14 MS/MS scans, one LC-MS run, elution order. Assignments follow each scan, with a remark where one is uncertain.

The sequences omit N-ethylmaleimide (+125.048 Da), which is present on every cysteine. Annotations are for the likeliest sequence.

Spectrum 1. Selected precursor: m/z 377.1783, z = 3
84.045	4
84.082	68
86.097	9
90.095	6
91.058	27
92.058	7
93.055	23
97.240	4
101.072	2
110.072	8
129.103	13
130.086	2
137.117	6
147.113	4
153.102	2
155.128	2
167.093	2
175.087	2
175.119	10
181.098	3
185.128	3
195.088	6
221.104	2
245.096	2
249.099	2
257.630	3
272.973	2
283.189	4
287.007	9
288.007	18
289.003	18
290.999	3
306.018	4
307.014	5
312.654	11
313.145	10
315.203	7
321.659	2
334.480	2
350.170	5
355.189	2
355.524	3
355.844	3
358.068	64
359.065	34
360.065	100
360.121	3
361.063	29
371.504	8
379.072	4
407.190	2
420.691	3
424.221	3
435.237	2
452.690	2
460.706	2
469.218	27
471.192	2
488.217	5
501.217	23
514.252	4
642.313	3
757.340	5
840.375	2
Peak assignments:
175.12,y1 +R
514.25,y3 +HW(ox)
257.63,y3^2
642.31,y4 +Q
321.66,y4^2
757.34,y5 +D
452.69,y6^2 +M(ox)
501.22,y7^2 +P
334.48,y7^3
488.22,b4
313.15,y4-17^2
840.38,y6-64
420.69,y6-64^2
469.22,y7-64^2
424.22,b4-64
471.19,b4-17
355.84,precursor-64^3
371.50,precursor-17^3
84.05,Q-17 immonium
84.08,K-17 immonium
101.07,Q immonium
110.07,H immonium
Best match: KPM(ox)DQHW(ox)R
Probability correct: 40%
Other contenders: anything else (confidence 60%)

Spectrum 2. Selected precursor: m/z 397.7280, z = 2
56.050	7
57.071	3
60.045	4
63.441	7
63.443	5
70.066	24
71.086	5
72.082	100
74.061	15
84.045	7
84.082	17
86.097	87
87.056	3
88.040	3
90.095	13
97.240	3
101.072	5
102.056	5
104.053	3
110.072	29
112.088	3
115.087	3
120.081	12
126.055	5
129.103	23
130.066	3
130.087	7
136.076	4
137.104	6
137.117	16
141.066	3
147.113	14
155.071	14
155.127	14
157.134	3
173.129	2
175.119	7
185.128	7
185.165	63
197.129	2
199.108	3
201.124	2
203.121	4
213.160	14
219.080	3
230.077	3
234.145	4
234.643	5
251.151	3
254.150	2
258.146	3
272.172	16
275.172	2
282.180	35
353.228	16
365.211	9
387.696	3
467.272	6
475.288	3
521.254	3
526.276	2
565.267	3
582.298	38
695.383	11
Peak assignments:
155.13,y1 +K(+8)
353.23,y3 +PT
467.27,y4 +N
582.30,y5 +D
695.38,y6 +I
213.16,b2 +VI
137.12,y1-18
565.27,y5-17
185.17,a2
199.11,internal-PT
230.08,internal-DN
70.07,P immonium
72.08,V immonium
74.06,T immonium
86.10,L/I immonium
87.06,N immonium
88.04,D immonium
Best match: VIDNPTK(+8)
Probability correct: 99%
Protein's organism: Drosophila melanogaster

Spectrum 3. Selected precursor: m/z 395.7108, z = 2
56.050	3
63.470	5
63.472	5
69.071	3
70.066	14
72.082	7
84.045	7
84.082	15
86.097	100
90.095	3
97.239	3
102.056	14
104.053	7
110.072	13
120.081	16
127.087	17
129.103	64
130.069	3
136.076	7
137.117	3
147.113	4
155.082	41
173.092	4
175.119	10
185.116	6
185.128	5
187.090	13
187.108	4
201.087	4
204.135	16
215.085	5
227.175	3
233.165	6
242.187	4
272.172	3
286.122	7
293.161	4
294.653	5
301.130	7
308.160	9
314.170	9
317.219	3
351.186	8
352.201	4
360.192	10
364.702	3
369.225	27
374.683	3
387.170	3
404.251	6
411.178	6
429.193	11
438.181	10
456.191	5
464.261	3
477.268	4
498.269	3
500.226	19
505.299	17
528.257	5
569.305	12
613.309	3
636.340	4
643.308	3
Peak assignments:
204.14,y2 +KG
317.22,y3 +L
404.25,y4 +S
505.30,y5 +T
636.34,y6 +M
155.08,b2 +(+26)-AG
286.12,b3 +M
387.17,b4 +T
187.11,y2-17
456.19,b5-18
70.07,a1
127.09,a2
84.08,K-17 immonium
86.10,L/I immonium
104.05,M immonium
Best match: (+26)-AGMTSLKG
Probability correct: 85%
Other contenders: anything else (confidence 15%)
Protein's organism: Drosophila melanogaster

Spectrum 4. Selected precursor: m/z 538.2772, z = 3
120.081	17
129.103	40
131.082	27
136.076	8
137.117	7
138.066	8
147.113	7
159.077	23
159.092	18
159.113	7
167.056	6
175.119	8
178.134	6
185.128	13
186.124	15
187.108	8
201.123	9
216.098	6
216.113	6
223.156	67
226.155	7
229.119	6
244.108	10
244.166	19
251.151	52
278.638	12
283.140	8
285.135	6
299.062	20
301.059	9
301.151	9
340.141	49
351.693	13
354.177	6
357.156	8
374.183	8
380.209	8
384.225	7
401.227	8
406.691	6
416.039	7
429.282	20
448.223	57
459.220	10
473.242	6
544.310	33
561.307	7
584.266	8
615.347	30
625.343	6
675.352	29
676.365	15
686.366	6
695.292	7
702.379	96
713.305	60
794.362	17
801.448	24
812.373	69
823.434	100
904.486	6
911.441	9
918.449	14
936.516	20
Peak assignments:
147.11,y1 +K
244.17,y2 +P
429.28,y4 +GK
544.31,y5 +D
615.35,y6 +A
702.38,y7 +S
351.69,y7^2
801.45,y8 +V
401.23,y8^2
340.14,b2 +HW(ox)
584.27,b4 +PF
713.31,b5 +E
357.16,b5^2
812.37,b6 +V
406.69,b6^2
911.44,b7 +V
129.10,y1-18
226.16,y2-18
695.29,b5-18
794.36,b6-18
131.08,internal-SA-28
159.08,internal-SA
159.11,internal-VS-28
186.12,internal-GK
187.11,internal-VS
201.12,internal-EV-28
229.12,internal-EV
301.15,internal-DGK
473.24,internal-PFEV
120.08,F immonium
159.09,W immonium
Best match: HW(ox)PFEVVSADGKPK
Probability correct: 75%
Other contenders: anything else (confidence 25%)

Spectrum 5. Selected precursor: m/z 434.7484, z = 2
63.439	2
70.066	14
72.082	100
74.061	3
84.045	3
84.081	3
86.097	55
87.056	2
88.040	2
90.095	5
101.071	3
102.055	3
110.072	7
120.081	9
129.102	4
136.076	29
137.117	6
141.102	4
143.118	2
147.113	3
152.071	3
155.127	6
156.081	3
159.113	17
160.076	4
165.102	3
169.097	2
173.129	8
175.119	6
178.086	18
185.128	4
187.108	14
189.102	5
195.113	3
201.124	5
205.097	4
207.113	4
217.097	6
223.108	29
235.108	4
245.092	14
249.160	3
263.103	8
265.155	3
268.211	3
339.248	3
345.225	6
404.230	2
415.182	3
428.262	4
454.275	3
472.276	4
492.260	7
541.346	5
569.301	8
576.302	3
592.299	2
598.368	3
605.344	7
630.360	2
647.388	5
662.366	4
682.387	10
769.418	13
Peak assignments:
155.13,y1 +K(+8)
268.21,y2 +L
339.25,y3 +A
454.28,y4 +D
569.30,y5 +D
682.39,y6 +I
769.42,y7 +S
187.11,b2 +VS
137.12,y1-18
169.10,b2-18
159.11,a2
173.13,internal-SI-28
185.13,internal-AL
201.12,internal-SI
415.18,internal-IDDA
72.08,V immonium
86.10,L/I immonium
88.04,D immonium
Best match: VSIDDALK(+8)
Probability correct: 98%
Protein's organism: Drosophila melanogaster

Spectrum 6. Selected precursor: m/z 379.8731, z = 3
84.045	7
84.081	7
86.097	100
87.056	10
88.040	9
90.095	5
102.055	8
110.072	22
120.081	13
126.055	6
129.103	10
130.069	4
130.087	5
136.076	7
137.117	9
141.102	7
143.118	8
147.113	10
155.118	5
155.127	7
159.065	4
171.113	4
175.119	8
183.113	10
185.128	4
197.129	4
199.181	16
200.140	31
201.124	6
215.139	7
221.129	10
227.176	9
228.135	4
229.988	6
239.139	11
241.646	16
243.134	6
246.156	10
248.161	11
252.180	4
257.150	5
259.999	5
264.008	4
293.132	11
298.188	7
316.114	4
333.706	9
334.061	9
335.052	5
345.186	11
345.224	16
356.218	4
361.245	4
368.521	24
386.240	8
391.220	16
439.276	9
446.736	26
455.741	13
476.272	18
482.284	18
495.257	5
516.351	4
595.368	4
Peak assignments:
175.12,y1 +R
246.16,y2 +A
345.22,y3 +V
482.28,y4 +H
241.65,y4^2
595.37,y5 +L
298.19,y5^2
333.71,y6^2 +A
391.22,y7^2 +D
455.74,y8^2 +Q(deam)
228.14,b2 +NL
87.06,a1
200.14,a2
143.12,internal-VA-28
171.11,internal-VA
185.13,internal-AL
215.14,internal-LQ(deam)-28
243.13,internal-LQ(deam)
316.11,internal-Q(deam)DA
86.10,L/I immonium
88.04,D immonium
110.07,H immonium
Best match: NLQ(deam)DALHVAR
Probability correct: 98%
Protein's organism: Drosophila melanogaster

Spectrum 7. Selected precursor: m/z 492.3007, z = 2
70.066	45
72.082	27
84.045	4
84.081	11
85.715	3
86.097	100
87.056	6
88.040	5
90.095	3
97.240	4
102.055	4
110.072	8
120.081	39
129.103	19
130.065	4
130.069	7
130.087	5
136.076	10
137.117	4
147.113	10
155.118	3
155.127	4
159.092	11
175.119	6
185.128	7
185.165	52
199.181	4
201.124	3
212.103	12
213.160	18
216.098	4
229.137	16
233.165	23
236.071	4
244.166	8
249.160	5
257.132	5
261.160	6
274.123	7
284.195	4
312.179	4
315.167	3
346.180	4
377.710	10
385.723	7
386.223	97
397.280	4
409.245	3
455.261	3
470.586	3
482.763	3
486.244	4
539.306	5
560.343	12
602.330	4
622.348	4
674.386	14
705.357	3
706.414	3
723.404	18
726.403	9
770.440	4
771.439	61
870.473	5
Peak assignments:
185.13,y1 +R(+10)
284.20,y2 +V
397.28,y3 +L
560.34,y4 +Y
674.39,y5 +N
771.44,y6 +P
386.22,y6^2
213.16,b2 +LV
377.71,y6-17^2
185.17,a2
212.10,internal-PN
70.07,P immonium
72.08,V immonium
86.10,L/I immonium
87.06,N immonium
136.08,Y immonium
Best match: LVPNYLVR(+10)
Probability correct: 99%

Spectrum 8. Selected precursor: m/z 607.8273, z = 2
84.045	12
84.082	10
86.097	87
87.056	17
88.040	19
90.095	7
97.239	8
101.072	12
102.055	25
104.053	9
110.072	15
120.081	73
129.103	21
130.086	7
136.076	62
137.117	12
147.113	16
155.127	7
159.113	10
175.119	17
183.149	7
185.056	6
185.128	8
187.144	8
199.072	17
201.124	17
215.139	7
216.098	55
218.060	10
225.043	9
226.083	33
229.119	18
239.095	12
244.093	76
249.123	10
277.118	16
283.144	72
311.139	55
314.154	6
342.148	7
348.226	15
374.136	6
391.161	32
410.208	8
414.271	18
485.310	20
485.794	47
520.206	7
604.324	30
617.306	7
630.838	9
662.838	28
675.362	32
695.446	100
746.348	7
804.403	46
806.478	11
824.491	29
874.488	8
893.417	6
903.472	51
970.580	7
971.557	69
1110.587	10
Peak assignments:
147.11,y1 +K
414.27,y4 +GPI
485.31,y5 +A
695.45,y7 +PI
348.23,y7^2
824.49,y8 +Q(deam)
971.56,y9 +F
244.09,b2 +NE
391.16,b3 +F
520.21,b4 +Q(deam)
129.10,y1-18
130.09,y1-17
226.08,b2-18
374.14,b3-17
87.06,a1
216.10,a2
185.13,internal-IA
249.12,internal-EF-28
277.12,internal-EF
84.05,E-18 immonium
84.08,K-17 immonium
86.10,L/I immonium
102.06,E immonium
120.08,F immonium
Best match: NEFQ(deam)PIAGPIK
Probability correct: 99%

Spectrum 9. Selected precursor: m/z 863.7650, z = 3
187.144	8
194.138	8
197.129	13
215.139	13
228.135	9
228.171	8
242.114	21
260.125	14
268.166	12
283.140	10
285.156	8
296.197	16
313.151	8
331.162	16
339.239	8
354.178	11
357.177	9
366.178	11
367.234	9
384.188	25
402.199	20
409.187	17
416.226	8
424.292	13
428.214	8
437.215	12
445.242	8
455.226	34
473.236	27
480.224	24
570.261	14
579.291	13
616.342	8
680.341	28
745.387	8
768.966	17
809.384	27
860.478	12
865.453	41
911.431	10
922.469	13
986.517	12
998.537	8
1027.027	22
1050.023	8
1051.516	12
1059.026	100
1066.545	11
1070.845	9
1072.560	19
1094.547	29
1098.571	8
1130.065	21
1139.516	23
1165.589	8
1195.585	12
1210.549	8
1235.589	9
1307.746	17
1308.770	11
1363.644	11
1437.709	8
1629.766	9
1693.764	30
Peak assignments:
409.19,y3 +SM(ox)R
480.22,y4 +A
579.29,y5 +V
680.34,y6 +T
809.38,y7 +E
922.47,y8 +L
1051.52,y9 +E
1693.76,y15
911.43,y16^2 +K
1059.03,y19^2 +PVV
1094.55,y20^2 +A
1130.07,y21^2 +A
1165.59,y22^2 +A
260.13,b3 +TSA
331.16,b4 +A
402.20,b5 +A
473.24,b6 +A
416.23,y4-64
616.34,y6-64
745.39,y7-64
1629.77,y15-64
1027.03,y19-64^2
1050.02,y19-18^2
242.11,b3-18
313.15,b4-18
384.19,b5-18
455.23,b6-18
445.24,a6
197.13,internal-PV
228.17,internal-VK
268.17,internal-APV
285.16,internal-AAAA
296.20,internal-PVV
367.23,internal-APVV
424.29,internal-PVVK
Best match: TSAAAAPVVKPQ(deam)TAEDELETVASM(ox)R
Probability correct: 90%
Protein's organism: Drosophila melanogaster

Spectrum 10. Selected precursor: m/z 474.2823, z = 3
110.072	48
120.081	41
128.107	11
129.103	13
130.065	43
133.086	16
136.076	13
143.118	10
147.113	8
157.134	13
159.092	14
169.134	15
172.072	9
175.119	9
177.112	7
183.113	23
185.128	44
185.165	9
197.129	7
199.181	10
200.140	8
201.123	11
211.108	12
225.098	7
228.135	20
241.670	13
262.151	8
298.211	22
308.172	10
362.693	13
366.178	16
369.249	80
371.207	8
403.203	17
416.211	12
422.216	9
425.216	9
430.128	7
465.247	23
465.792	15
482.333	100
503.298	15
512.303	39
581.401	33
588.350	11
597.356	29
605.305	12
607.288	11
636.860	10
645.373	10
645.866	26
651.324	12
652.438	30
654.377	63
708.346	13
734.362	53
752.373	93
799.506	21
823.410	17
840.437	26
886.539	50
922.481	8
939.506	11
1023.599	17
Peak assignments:
185.13,y1 +R(+10)
298.21,y2 +L
369.25,y3 +A
482.33,y4 +L
241.67,y4^2
581.40,y5 +V
652.44,y6 +A
799.51,y7 +F
886.54,y8 +S
1023.60,y9 +H
512.30,y9^2
597.36,y11^2 +GL
654.38,y12^2 +N
228.14,b2 +LN
840.44,b8
939.51,b9 +V
503.30,y9-18^2
588.35,y11-18^2
645.37,y12-18^2
645.87,y12-17^2
211.11,b2-17
605.31,b6-17
752.37,b7-17
823.41,b8-17
922.48,b9-17
200.14,a2
172.07,internal-NG
225.10,internal-HS
308.17,internal-GLH
422.22,internal-NGLH
110.07,H immonium
120.08,F immonium
Best match: LNGLHSFAVLALR(+10)
Probability correct: 99%
Protein's organism: Drosophila melanogaster

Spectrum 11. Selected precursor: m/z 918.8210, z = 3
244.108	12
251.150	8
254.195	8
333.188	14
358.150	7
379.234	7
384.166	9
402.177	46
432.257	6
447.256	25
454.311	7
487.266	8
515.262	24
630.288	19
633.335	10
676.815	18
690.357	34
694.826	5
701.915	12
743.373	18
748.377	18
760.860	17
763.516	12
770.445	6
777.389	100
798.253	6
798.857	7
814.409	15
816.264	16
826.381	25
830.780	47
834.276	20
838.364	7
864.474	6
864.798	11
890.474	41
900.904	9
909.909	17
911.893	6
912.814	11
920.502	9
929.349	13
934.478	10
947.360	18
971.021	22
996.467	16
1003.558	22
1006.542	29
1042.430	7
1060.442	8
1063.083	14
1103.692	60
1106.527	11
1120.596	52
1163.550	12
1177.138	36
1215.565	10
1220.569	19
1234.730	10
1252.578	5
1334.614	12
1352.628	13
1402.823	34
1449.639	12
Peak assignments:
254.20,y2 +VK(+8)
454.31,y4 +SL
763.52,y7 +PLV
1103.69,y11
1234.73,y12 +M
1402.82,y14 +PA
701.92,y14^2
770.45,y15^2 +H
971.02,y20^2
1006.54,y21^2 +A
1063.08,y22^2 +I
1120.60,y23^2 +D
1177.14,y24^2 +I
830.78,y25^3 +H
402.18,b3 +YTH
515.26,b4 +I
630.29,b5 +D
743.37,b6 +I
814.41,b7 +A
1215.57,b12
1352.63,b13 +H
676.82,b13^2
760.86,b15^2 +PA
826.38,b16^2 +M
996.47,b20^2
890.47,y18-17^2
384.17,b3-18
1334.61,b13-18
487.27,a4
912.81,precursor-18^3
251.15,internal-HI
Best match: YTHIDIAGSAGEHPAMPTAAPLVSLVK(+8)
Probability correct: 90%
Protein's organism: Drosophila melanogaster

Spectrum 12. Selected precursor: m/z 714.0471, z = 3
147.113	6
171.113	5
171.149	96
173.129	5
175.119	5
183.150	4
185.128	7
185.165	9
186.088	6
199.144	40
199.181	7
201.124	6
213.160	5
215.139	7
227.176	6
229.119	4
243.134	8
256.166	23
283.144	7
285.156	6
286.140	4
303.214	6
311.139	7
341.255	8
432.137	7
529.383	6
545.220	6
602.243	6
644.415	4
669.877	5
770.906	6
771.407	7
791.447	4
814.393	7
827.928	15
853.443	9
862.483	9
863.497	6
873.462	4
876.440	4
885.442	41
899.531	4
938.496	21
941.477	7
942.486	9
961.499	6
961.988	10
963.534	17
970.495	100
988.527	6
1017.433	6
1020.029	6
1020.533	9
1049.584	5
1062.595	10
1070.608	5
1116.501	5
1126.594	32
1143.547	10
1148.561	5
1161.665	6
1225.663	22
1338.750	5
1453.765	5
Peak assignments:
147.11,y1 +K
303.21,y2 +R
529.38,y4 +II
644.42,y5 +D
791.45,y6 +M(ox)
862.48,y7 +A
963.53,y8 +T
1126.59,y9 +Y
1225.66,y10 +V
1338.75,y11 +I
669.88,y11^2
1453.77,y12 +D
770.91,y13^2 +S
827.93,y14^2 +N
885.44,y15^2 +D
970.50,y17^2 +GI
1020.03,y18^2 +V
199.14,b2 +VV
256.17,b3 +G
899.53,y8-64
1062.60,y9-64
1161.67,y10-64
853.44,y15-64^2
876.44,y15-18^2
938.50,y17-64^2
961.99,y17-17^2
171.15,a2
171.11,internal-GI
185.17,internal-IV-28
199.18,internal-II-28
201.12,internal-ID-28
213.16,internal-IV
227.18,internal-II
229.12,internal-ID
286.14,internal-GID
432.14,internal-DNSD
771.41,y13^2 13C
1020.53,y18^2 13C
Best match: VVGIDNSDIVYTAM(ox)DIIRK at M+2
Probability correct: 99%
Protein's organism: Drosophila melanogaster

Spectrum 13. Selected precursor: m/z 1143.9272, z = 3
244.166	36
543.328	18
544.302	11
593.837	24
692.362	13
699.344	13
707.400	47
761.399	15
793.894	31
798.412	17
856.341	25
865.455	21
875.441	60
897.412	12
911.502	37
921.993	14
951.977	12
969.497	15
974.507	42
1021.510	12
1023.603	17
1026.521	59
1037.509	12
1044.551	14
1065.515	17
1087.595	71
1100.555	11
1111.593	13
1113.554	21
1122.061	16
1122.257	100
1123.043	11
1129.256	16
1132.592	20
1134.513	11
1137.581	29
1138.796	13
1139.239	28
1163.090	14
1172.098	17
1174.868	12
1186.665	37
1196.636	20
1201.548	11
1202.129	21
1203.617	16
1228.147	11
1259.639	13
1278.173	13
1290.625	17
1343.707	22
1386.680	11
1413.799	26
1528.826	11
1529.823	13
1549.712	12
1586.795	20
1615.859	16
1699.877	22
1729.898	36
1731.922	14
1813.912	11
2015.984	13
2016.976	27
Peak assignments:
244.17,y2 +PK
543.33,y5 +GNK
761.40,y7 +AM(ox)
875.44,y8 +N
974.51,y9 +V
1087.60,y10 +L
544.30,y10^2
1186.67,y11 +V
593.84,y11^2
1413.80,y14 +GGL
707.40,y14^2
1528.83,y15 +D
1615.86,y16 +S
1729.90,y17 +N
865.46,y17^2
921.99,y18^2 +I
1202.13,y23^2
1259.64,y24^2 +D
699.34,b6
798.41,b7 +V
911.50,b8 +I
1026.52,b9 +D
1196.64,b11 +LG
1343.71,b12 +F
1586.80,b14 +NE
793.89,b14^2
1699.88,b15 +I
1813.91,b16 +N
2015.98,b18 +SD
1065.52,b20^2 +GG
1122.06,b21^2 +L
1228.15,b23^2 +VL
1023.60,y10-64
1113.55,b21-17^2
1163.09,b22-17^2
1122.26,precursor-64^3
1137.58,precursor-18^3
1529.82,y15 13C
2016.98,b18 13C
Best match: GNERLEVIDLGFNEINSDGGLVLVNAM(ox)GNKPK at M+1
Probability correct: 99%

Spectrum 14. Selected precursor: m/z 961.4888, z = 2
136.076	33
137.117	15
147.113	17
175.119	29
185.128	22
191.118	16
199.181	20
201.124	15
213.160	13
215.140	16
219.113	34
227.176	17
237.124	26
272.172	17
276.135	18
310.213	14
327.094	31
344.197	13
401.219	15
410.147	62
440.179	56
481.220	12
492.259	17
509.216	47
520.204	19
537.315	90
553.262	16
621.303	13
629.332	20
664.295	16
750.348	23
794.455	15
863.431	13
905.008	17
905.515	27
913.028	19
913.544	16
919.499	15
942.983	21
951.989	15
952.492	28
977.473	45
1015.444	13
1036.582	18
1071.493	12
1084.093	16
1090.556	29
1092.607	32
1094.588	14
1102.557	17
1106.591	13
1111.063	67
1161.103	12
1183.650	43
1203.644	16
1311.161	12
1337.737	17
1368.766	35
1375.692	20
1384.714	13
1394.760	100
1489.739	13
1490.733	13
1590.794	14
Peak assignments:
175.12,y1 +R
492.26,y4 +GIM(ox)
621.30,y5 +E
750.35,y6 +Q(deam)
863.43,y7 +L
977.47,y8 +N
1090.56,y9 +L
1203.64,y10 +L
1375.69,y12 +GD
1489.74,y13 +N
1590.79,y14 +T
219.11,b2 +AF
191.12,a2
952.49,precursor-18^2
1490.73,y13 13C
Best match: AFLTNGDLLNLQ(deam)EGIM(ox)R
Probability correct: 99%
Protein's organism: Drosophila melanogaster

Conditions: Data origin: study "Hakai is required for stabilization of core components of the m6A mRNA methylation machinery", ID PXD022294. organism=Drosophila melanogaster. Conditions of this sample: strain: S2R+; material: cells; silac mix: Hakai knockdown (heavy) vs lacZ control knockdown (light), forward. Enzyme used for proteolysis: trypsin. Note that the data were acquired on Q Exactive Plus with HCD fragmentation.